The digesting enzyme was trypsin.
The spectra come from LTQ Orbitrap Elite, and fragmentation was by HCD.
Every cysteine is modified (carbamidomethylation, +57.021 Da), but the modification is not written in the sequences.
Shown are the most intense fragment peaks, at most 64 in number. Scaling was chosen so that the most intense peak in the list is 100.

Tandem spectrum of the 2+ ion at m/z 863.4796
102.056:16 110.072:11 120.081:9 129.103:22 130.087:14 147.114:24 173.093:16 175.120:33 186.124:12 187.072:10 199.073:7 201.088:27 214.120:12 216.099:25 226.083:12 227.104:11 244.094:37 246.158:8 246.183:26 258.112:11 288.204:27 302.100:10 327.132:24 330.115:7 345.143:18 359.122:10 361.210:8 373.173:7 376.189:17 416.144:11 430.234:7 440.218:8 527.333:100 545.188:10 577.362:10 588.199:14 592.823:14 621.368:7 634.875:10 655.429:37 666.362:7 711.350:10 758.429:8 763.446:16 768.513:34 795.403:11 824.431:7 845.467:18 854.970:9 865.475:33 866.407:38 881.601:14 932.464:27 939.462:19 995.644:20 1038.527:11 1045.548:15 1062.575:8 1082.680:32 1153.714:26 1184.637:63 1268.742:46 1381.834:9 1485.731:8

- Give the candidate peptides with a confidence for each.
  AEGSIDASNLLKPALAR
Certainty: confident

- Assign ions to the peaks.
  {"102.056": "imm E", "173.093": "a2", "175.120": "y1", "187.072": "internal EG", "201.088": "b2", "246.158": "y2", "258.112": "b3", "327.132": "b4-H2O", "345.143": "b4", "373.173": "internal GSID", "440.218": "b5-H2O", "527.333": "y5", "577.362": "y11++", "634.875": "y12++", "655.429": "y6", "763.446": "y15++", "768.513": "y7", "854.970": "precursor-NH3++", "881.601": "y8", "995.644": "y9", "1082.680": "y10", "1153.714": "y11", "1268.742": "y12", "1381.834": "y13"}

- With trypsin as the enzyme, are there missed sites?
  There are none.